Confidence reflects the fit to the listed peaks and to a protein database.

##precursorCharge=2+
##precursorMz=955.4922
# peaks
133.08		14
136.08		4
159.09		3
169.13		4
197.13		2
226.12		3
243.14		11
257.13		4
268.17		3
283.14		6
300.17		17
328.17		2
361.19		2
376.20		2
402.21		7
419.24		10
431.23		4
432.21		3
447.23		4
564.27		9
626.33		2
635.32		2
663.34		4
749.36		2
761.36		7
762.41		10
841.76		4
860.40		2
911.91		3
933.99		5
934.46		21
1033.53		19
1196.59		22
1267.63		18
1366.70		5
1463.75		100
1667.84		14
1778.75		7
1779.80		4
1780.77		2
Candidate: AK[Carbamyl]GFPVAYVGDVVGTGSSR - 85%
Elemental formula: C84H132N24O27 | Calculated mass: 1908.9694 Da | Bonds covered: 10 of 18 | From protein: Aconitate hydratase B (acnB, Q9I2V5) | Location: 228-246 | Taxon: Pseudomonas aeruginosa | Stretches of unproven order: A1-K2, Y8-V9, G10-D11, G14-R19
Assignments:
* 136.08 = imm(Y)
* 169.13 = internal-PV-CO
* 197.13 = internal-PV
* 226.12 = b2-NH3
* 243.14 = b2
* 268.17 = internal-PVA
* 283.14 = b3-NH3
* 300.17 = b3
* 376.20 = internal-K[Carbamyl]GF
* 419.24 = a4
* 431.23 = internal-PVAY
* 447.23 = b4
* 564.27 = y6
* 626.33 = b6-NH3
* 663.34 = y7
* 762.41 = y8
* 934.46 = y10
* 1196.59 = y12
* 1267.63 = y13
* 1366.70 = y14
* 1463.75 = y15
* 1667.84 = y17

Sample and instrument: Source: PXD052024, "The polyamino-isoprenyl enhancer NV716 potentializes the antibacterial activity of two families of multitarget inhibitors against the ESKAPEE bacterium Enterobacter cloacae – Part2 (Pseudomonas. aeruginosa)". Sample: Pseudomonas aeruginosa BWHPSA046. Recorded for this sample: strain: PAO1; material: total cell lysate; extract: streptavidin enrichment of desthiobiotin-clicked proteins. Peptides were produced with trypsin as the protease. Analysis was carried out on Q Exactive Plus. Charge deconvolution was applied to those fragments whose charge was readable.